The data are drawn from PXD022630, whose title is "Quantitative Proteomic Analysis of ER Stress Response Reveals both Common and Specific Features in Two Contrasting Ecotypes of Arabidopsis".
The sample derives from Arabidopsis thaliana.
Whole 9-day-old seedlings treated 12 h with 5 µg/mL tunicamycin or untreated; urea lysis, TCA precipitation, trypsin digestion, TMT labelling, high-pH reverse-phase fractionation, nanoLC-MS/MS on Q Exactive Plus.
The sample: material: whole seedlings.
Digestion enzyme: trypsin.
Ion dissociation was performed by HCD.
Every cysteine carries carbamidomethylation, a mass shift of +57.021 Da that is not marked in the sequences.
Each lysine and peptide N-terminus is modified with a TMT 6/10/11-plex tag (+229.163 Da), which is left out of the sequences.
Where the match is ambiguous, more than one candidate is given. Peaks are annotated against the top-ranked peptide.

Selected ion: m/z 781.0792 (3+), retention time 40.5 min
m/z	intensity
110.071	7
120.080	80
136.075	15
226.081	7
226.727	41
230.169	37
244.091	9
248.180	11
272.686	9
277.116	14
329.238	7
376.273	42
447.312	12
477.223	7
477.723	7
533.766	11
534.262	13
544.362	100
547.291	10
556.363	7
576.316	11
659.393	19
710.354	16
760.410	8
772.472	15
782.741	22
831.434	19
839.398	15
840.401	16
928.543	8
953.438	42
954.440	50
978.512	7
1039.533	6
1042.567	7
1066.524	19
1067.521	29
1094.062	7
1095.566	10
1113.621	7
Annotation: y(1) = 376.27 | y(2) = 447.31 | y(3) = 544.36 | y(3)++ = 272.69 | y(4) = 659.39 | y(5) = 772.47 | b(3) = 547.29 | b(4) = 710.35 | b(5) = 839.40 | b(6) = 953.44 | b(7) = 1066.52 | EN-H2O internal = 226.08 | EN internal = 244.09 | FE internal = 277.12 | Imm-F = 120.08 | Imm-Y = 136.08 | whole tag = 230.17 | b(5) M+1 = 840.40 | b(6) M+1 = 954.44
Candidate: TDTYENLFEAGVIDPAK
Probability correct: 0.99
Error: -4.1 ppm | Intensity explained: 68% | Backbone bonds with an ion: 10 of 16 | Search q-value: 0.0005